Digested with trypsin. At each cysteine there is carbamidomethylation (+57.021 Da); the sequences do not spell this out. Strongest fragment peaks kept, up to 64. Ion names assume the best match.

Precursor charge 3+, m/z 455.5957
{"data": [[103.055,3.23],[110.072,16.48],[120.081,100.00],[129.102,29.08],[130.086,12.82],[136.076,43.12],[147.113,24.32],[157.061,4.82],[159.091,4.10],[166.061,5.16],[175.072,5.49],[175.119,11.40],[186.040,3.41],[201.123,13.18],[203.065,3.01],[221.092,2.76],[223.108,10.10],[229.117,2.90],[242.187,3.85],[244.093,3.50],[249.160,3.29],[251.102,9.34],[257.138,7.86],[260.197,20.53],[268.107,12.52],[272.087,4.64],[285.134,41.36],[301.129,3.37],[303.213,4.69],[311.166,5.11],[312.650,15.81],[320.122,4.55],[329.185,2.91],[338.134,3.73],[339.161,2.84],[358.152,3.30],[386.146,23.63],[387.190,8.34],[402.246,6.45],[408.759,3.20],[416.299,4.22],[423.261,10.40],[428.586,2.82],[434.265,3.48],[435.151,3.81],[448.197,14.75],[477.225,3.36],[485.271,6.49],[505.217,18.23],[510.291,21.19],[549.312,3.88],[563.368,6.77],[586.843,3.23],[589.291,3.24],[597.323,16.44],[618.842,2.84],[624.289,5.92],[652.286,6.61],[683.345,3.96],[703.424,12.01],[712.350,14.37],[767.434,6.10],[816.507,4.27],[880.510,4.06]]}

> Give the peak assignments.
y1 175.119
y2 303.213
y3 416.299
y4 563.368
y6 767.434
y7 880.510
y11^2+ 618.842
b5 485.271
y6-CH4SO 703.424
y7-CH4SO 816.507
y11-CH4SO^2+ 586.843
precursor-CH4SO^3+ 434.265
internal ADG 244.093
imm F 120.081

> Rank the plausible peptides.
KADGLLGM[Oxidation]FLKR
Assignment confidence: almost certain